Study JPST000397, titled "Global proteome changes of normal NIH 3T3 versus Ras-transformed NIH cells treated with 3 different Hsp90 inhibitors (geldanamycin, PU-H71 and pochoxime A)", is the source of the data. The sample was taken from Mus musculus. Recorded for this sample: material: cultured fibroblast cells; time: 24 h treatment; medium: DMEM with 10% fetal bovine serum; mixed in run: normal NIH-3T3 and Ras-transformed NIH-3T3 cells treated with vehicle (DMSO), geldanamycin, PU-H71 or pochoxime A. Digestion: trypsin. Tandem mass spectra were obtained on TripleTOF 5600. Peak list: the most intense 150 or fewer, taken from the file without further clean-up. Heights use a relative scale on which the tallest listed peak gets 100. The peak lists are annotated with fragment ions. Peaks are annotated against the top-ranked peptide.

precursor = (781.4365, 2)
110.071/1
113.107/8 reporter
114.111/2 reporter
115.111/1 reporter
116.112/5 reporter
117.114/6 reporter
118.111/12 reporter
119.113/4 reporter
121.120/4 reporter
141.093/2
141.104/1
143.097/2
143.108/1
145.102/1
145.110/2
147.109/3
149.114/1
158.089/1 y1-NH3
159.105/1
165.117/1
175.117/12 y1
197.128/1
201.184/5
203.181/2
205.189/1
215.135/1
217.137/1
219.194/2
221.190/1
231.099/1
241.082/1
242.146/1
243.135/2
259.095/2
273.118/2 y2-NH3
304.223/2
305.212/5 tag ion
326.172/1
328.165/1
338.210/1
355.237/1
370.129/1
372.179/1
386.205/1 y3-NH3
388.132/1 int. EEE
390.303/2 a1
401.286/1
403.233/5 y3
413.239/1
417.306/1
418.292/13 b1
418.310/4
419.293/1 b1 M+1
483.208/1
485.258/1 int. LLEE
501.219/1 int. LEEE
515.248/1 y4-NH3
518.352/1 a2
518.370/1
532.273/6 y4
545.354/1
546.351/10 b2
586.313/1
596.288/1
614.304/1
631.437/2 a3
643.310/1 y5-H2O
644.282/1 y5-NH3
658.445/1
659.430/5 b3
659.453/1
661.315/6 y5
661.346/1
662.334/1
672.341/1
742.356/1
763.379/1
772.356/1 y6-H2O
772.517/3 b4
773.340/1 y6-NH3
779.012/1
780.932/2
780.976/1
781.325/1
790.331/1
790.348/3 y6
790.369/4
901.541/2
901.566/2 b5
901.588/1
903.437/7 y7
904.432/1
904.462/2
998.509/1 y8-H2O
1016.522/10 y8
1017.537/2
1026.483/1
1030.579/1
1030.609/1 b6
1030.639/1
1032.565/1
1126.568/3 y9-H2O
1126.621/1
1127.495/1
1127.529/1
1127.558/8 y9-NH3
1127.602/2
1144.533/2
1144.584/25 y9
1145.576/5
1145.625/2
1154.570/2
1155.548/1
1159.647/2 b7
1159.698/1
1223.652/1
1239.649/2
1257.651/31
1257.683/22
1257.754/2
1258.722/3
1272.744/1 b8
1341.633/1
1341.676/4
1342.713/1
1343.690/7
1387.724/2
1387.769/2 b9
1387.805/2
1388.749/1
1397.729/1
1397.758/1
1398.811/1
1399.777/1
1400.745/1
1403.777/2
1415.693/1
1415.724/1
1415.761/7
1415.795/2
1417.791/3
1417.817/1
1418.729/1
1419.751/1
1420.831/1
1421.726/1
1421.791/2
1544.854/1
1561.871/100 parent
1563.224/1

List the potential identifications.
1. [iTRAQ8plex]-IQLLEEELDR (prob. 99%)

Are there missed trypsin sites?
Zero.

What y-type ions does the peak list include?
y1, y3, y4, y5, y6, y7, y8 and y9.

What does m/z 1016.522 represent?
Identity of m/z 1016.522: y8 - the last 8 residues (LLEEELDR), charge 1+.